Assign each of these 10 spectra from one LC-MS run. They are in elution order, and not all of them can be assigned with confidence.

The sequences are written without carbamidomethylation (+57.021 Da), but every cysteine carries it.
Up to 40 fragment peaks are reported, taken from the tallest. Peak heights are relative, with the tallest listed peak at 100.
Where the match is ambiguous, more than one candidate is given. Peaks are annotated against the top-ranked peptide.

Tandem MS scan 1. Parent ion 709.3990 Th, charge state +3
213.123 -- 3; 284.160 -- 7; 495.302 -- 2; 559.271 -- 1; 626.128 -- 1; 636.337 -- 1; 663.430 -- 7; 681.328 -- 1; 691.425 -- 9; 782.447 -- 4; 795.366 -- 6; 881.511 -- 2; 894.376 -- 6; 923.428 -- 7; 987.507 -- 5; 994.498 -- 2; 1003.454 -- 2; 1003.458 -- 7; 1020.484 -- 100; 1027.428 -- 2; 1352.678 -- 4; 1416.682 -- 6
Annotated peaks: 782.447 -> y7+ | 881.511 -> y8+ +V | 495.302 -> b5+ | 691.425 -> b7+ +PV | 663.430 -> a7+
Assignment: AGRPIPVPGSGQQVTQLGHVK
Certainty: 60%
Other possibilities: none
Neutral mass: 2125.175 Da

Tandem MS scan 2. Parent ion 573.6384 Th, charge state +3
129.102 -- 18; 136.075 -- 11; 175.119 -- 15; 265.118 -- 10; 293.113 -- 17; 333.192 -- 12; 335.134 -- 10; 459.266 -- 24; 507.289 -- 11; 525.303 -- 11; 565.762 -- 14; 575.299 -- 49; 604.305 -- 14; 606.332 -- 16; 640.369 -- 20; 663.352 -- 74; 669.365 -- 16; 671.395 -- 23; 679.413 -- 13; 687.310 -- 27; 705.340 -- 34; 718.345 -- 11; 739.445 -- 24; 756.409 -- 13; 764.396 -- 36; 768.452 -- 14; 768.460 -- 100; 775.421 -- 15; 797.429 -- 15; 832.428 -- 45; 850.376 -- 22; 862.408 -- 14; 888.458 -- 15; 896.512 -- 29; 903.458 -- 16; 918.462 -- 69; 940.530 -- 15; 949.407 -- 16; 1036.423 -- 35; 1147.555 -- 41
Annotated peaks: 175.119 -> y1+ +R | 459.266 -> y4+ +AVN | 606.332 -> y5+ +F | 663.352 -> y6+ +G | 764.396 -> y7+ +T
Assignment: KTPVVVGNCTGFAVNR
Certainty: 90%
Other possibilities: none
Calculated monoisotopic mass: 1717.8934 Da
Organism: Chlamydomonas reinhardtii
Neutral mass: 1717.893 Da

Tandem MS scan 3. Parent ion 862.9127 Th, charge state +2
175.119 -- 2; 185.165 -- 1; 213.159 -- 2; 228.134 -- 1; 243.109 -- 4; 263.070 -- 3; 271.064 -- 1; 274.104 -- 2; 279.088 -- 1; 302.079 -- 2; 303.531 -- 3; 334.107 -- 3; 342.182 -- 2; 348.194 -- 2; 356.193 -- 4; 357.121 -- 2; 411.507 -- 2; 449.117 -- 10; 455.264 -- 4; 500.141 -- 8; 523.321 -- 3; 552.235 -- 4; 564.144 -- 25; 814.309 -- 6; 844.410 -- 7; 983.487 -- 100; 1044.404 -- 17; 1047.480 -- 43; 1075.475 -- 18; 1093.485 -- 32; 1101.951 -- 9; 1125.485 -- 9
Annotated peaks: 348.194 -> y3+ +NSK | 552.235 -> y5+ +GM(ox) | 814.309 -> y7+ +M(ox)D | 1044.404 -> y9+ +TE | 213.159 -> b2+ +VL | 455.264 -> b4+ +NQ | 1093.485 -> y10-CH4SO+ | 185.165 -> a2+
Assignment: VLNQLLTEM(ox)DGM(ox)NSK
Certainty: 90%
Other possibilities: none
Calculated monoisotopic mass: 1723.8121 Da
Organism: Chlamydomonas reinhardtii
Neutral mass: 1723.811 Da

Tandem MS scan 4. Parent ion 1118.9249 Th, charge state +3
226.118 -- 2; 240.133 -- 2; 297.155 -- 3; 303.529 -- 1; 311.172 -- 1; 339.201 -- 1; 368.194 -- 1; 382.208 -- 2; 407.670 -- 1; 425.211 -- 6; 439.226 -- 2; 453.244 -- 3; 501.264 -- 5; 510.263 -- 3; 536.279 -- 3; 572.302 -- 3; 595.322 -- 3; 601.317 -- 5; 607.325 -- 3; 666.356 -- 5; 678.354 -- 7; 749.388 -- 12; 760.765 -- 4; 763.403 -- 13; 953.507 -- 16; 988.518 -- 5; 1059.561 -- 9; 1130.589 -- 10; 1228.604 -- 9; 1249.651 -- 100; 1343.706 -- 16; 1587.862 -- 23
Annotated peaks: 501.264 -> y5+ | 572.302 -> y6+ +A | 953.507 -> y11+ | 1249.651 -> y14+ +PQA | 1587.862 -> y18+ | 240.133 -> b3+ +APA | 297.155 -> b4+ +G | 368.194 -> b5+ +A | 439.226 -> b6+ +A | 510.263 -> b7+ +A | 607.325 -> b8+ +P | 678.354 -> b9+ +A | 749.388 -> b10+ +A | 988.518 -> b13+ +PAA | 1059.561 -> b14+ +A | 1130.589 -> b15+ +A | 1343.706 -> b18+ +AAA | 666.356 -> y15-NH3++ | 226.118 -> internal PQ | 311.172 -> internal AAAP | 339.201 -> internal PAAV | 382.208 -> internal PAAAA | 425.211 -> internal PQAQ | 453.244 -> internal PAAAAA | 536.279 -> internal PQAPAA
Assignment: APAGAAAPAAPAAAAAAAPQAQPAAVPQAPAAAAAPAADK
Certainty: 90%
Other possibilities: none
Calculated monoisotopic mass: 3353.7480 Da
Organism: Chlamydomonas reinhardtii
Neutral mass: 3353.753 Da

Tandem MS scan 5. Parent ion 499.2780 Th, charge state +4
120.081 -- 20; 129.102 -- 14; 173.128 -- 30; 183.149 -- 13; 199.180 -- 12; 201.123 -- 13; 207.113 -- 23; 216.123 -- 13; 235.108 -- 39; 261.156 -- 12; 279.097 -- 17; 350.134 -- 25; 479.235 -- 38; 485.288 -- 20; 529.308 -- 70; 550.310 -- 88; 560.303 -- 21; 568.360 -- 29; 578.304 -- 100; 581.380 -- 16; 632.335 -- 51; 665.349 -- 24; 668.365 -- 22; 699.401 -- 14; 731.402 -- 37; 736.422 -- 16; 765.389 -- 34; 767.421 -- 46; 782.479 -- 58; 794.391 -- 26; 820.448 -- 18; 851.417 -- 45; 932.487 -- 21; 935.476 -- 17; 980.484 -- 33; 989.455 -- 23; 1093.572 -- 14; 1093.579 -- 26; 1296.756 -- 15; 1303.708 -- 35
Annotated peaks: 736.422 -> y6+ | 980.484 -> y8+ +ED | 1093.572 -> y9+ +I | 1303.708 -> y11+ +PI | 479.235 -> b4+ | 578.304 -> b5+ +V | 129.102 -> y1-H2O+ | 550.310 -> a5+
Assignment: (pyro)-QRPNVIPIIEDARHPQK
Certainty: 90%
Other possibilities: none
Calculated monoisotopic mass: 1993.0857 Da
Organism: Chlamydomonas reinhardtii
Neutral mass: 1993.083 Da

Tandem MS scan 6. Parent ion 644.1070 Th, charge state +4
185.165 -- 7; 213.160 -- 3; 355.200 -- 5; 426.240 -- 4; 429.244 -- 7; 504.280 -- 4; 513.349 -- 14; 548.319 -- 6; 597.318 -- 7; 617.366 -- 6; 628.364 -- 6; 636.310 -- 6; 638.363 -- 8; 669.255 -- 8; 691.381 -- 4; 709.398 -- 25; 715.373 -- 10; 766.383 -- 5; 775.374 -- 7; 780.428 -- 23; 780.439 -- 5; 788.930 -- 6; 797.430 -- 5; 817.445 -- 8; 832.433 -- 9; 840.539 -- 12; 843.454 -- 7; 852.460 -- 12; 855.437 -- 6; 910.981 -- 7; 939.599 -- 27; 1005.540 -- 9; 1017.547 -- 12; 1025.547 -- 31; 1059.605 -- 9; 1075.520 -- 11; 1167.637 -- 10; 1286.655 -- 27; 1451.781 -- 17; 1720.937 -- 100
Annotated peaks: 429.244 -> y4+ | 1025.547 -> y9+ | 1167.637 -> y11+ +AA | 1451.781 -> y15+ | 638.363 -> b8+ | 709.398 -> b9+ +A | 355.200 -> b9++ | 780.439 -> b10+ +A | 426.240 -> b11++ +A | 504.280 -> y9-H2O++ | 817.445 -> y17-H2O++ | 691.381 -> b9-H2O+ | 1005.540 -> b13-H2O+
Assignment: AGAAKPAAAAAATVAAAAAAPKEEIPANK
Certainty: 90%
Other possibilities: none
Calculated monoisotopic mass: 2572.3973 Da
Organism: Chlamydomonas reinhardtii
Neutral mass: 2572.399 Da

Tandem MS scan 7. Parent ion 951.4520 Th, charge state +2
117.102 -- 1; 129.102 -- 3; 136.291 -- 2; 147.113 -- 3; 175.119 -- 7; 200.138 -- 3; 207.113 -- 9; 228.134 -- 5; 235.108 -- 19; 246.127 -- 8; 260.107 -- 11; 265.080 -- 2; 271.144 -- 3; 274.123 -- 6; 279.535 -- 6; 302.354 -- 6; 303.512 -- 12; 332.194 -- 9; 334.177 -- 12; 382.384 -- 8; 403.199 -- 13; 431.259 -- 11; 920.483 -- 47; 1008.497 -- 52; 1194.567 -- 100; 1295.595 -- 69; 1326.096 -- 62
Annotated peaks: 147.113 -> y1+ +K | 332.194 -> y3+ +AN | 431.259 -> y4+ +V | 1008.497 -> y9+ | 1194.567 -> y11+ +AD | 1295.595 -> y12+ +T | 235.108 -> b2+ +AY | 334.177 -> b3+ +V | 129.102 -> y1-H2O+ | 207.113 -> a2+ | 246.127 -> internal CL-CO | 260.107 -> internal VC | 274.123 -> internal CL
Assignment: AYVCLTADYDALDVANK
Certainty: 99%
Other possibilities: none
Calculated monoisotopic mass: 1900.8877 Da
Organism: Chlamydomonas reinhardtii
Neutral mass: 1900.889 Da

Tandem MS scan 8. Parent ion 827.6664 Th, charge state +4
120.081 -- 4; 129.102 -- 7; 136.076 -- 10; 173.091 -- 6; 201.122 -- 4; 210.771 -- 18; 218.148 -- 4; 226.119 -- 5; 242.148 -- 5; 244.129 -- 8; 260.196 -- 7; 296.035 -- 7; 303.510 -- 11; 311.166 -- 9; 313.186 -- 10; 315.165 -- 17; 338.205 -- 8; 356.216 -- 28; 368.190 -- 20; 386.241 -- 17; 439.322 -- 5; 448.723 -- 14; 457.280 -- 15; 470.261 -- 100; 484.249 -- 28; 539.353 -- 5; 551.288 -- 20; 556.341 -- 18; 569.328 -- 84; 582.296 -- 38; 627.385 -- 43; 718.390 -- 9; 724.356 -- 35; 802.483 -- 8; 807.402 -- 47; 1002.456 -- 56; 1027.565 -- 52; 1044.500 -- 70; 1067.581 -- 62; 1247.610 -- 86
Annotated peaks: 218.148 -> y2+ +AK | 386.241 -> y4+ +PA | 457.280 -> y5+ +A | 556.341 -> y6+ +V | 627.385 -> y7+ +A | 1027.565 -> y11+ | 173.091 -> b2+ +TA | 244.129 -> b3+ +A | 315.165 -> b4+ +A | 129.102 -> y1-H2O+ | 201.122 -> y2-NH3+ | 470.261 -> y10-NH3++ | 226.119 -> b3-H2O+ | 368.190 -> b5-H2O+ | 807.402 -> b10-H2O+ | 242.148 -> internal AVA
Assignment: TAAAAAPEAAAAAAAEGGEM(ox)ATAAPAVAETVAVAPAAK
Certainty: 60%
Other possibilities: none
Neutral mass: 3306.636 Da

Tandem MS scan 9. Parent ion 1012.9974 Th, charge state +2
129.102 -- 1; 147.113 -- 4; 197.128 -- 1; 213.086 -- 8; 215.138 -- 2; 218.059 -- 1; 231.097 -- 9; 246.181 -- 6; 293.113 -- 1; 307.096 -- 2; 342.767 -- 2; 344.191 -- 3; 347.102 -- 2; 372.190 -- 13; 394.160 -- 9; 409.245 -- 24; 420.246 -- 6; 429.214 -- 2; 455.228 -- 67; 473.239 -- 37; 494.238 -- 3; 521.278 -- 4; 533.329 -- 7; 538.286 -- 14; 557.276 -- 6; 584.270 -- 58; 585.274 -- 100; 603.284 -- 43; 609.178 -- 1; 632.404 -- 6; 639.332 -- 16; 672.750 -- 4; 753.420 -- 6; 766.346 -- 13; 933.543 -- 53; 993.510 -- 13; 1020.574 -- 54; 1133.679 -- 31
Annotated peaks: 147.113 -> y1+ +K | 246.181 -> y2+ +V | 420.246 -> y4+ +SS | 533.329 -> y5+ +L | 632.404 -> y6+ +V | 933.543 -> y9+ +PGF | 1020.574 -> y10+ +S | 129.102 -> y1-H2O+ | 347.102 -> internal GCE
Assignment: LSGCEETDISPGFVLSSVK
Certainty: 90%
Other possibilities: none
Calculated monoisotopic mass: 2023.9772 Da
Organism: Chlamydomonas reinhardtii
Neutral mass: 2023.980 Da

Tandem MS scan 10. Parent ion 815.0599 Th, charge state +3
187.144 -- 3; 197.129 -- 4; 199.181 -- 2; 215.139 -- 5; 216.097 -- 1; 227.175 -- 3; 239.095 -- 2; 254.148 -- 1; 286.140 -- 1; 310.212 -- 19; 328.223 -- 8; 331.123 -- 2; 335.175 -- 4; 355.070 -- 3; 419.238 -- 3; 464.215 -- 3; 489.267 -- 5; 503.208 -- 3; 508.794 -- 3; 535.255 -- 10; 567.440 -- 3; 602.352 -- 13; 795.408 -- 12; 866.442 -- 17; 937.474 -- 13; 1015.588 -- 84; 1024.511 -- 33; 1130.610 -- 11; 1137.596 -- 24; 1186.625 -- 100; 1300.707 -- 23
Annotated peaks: 335.175 -> y3+ +GMK | 464.215 -> y4+ +E | 535.255 -> y5+ +A | 795.408 -> y7+ +FI | 866.442 -> y8+ +A | 937.474 -> y9+ +A | 1024.511 -> y10+ +S | 1137.596 -> y11+ +L | 216.097 -> b2+ +TN | 331.123 -> b3+ +D | 503.208 -> b5+ +TA
Assignment: TNDTAGDGTTTATVLSAAFIAEGMK
Certainty: 90%
Other possibilities: none
Calculated monoisotopic mass: 2442.1584 Da
Neutral mass: 2442.158 Da
Probably mixed in: ITLLGDPTTILAEAAK (2+, m/z 813.97): 215.139 -> b2+ | 328.223 -> b3+ | 489.267 -> y5+ | 602.352 -> y6+ | 1186.625 -> y12+

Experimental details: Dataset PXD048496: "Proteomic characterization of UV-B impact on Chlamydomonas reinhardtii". Organism(s): Chlamydomonas reinhardtii. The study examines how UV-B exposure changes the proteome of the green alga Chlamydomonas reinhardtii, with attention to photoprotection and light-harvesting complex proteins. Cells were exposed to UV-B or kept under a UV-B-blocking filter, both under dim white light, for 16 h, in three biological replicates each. Cells disrupted with glass beads; membrane-enriched pellet solubilized in SDS/Laemmli, stacked in NuPAGE gel, in-gel trypsin digestion; nanoLC-MS/MS on a C18 column with 120-min gradient, Q Exactive HF, label-free. Digestion of the proteins employed trypsin. The mass spectrometer used for acquisition was Q Exactive HF.